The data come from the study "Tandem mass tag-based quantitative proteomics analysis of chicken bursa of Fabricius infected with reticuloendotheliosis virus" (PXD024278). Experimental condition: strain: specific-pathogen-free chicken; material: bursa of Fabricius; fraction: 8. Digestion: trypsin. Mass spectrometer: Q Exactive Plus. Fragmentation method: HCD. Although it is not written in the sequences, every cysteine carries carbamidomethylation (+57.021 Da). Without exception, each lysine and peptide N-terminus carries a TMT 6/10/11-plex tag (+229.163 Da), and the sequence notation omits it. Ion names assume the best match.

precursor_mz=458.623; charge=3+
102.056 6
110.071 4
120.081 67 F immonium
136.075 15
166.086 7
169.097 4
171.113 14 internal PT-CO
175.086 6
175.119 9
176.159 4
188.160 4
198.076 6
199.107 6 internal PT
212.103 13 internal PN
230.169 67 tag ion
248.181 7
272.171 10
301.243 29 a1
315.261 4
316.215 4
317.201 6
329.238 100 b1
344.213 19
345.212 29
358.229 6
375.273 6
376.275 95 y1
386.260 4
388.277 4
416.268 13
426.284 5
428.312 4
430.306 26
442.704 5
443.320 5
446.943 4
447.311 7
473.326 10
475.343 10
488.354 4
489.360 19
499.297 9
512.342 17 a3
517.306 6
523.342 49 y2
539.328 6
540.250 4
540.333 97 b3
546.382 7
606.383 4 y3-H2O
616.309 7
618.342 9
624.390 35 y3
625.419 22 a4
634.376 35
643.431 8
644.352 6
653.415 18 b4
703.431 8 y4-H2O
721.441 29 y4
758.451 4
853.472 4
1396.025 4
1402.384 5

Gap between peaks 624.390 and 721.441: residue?
They sit 97.051 apart, and that matches proline (P) (residue mass 97.053).

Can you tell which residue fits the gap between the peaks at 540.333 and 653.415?
The gap amounts to 113.082; the matching residue is leucine or isoleucine (L/I) at residue mass 113.084.

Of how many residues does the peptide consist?
Residue count: 8.

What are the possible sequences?
VPNLPTFK
How sure: confident, 99%

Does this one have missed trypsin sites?
Zero missed sites.